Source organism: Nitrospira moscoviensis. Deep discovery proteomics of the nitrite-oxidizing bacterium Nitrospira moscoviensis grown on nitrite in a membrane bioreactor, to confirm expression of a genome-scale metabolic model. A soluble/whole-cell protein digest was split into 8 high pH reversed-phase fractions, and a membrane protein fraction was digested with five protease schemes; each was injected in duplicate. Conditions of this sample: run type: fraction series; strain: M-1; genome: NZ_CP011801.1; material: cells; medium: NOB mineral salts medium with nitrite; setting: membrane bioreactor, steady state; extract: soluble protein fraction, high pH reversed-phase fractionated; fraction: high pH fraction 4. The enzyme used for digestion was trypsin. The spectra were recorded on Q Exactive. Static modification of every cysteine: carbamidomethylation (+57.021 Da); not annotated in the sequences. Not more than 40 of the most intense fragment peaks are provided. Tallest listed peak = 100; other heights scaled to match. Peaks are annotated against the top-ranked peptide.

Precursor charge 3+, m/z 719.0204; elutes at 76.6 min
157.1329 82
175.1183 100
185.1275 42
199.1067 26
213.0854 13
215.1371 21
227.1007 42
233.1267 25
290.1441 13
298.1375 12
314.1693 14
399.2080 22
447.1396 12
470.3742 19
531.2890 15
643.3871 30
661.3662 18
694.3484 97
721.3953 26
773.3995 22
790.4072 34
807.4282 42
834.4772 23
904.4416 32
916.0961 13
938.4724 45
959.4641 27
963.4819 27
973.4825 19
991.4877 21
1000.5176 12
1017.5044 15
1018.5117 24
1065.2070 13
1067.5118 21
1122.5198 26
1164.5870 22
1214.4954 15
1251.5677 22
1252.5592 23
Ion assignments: y1 +R at 175.1183 | y2 +D at 290.1441 | y4 +QL at 531.2890 | y5 +Y at 694.3484 | y6 +I at 807.4282 | y7 +M at 938.4724 | y8 +E at 1067.5118 | y9 +P at 1164.5870 | b5 at 661.3662 | b6 +E at 790.4072 | b7 +N at 904.4416 | b8 +S at 991.4877 | b8-H2O at 973.4825 | a8 at 963.4819 | int. PE-CO at 199.1067 | int. PE at 227.1007
Peptide matches: {"YRDLIENSPEMIYQLDR": "99%"}
Mods: none
Formula: C94H147N25O31S
Theoretical neutral mass: 2154.0416 Da
Precursor mass error: -1.0 ppm
Explained intensity: 51%
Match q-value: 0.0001
Source protein: histidine kinase (NITMOv2_3631, A0A0K2GGD8)
Position in protein: 424-440
Species: Nitrospira moscoviensis